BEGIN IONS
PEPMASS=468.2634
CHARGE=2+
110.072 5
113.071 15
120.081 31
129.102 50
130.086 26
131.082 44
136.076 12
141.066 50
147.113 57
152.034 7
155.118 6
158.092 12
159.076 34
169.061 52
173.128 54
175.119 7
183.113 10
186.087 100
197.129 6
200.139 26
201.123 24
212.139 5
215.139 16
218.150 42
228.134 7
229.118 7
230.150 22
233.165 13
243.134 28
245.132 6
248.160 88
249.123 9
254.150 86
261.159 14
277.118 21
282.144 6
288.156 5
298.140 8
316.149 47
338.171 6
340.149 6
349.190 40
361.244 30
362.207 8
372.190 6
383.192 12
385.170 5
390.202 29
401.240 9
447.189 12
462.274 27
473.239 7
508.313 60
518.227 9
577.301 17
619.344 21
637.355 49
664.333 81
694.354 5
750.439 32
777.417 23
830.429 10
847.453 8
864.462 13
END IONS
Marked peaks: 147.113 = y1 +K, 248.160 = y2 +T, 361.244 = y3 +L, 508.313 = y4 +F, 637.355 = y5 +E, 750.439 = y6 +I, 186.087 = b2 +AN, 129.102 = y1-H2O, 130.086 = y1-NH3, 230.150 = y2-H2O, 619.344 = y5-H2O, 847.453 = y7-NH3, 169.061 = b2-NH3, 282.144 = b3-NH3, 158.092 = a2, 362.207 = internal FLT, 372.190 = internal IEF-H2O, 390.202 = internal IEF, 120.081 = immonium F
Possible peptides:
1) ANIEFLTK, probability 99%
Modified residues: none; Precursor mass error: -0.1 ppm; Backbone bonds with an ion: 6 of 7; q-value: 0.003; Neutral mass: 934.512 Da; Residues the ladder does not order: A1-N2

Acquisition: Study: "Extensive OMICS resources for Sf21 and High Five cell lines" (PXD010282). Species in the dataset: Spodoptera frugiperda and Trichoplusia ni. Sample conditions: strain: Sf21; material: cells; extract: tryptic peptides, high pH reversed-phase prefractionated; method: MaxQuant Andromeda peak list, HCD FTMS. Cleavage enzyme: trypsin. Processing: isotope clusters collapsed and converted to charge 1; other peaks left as measured.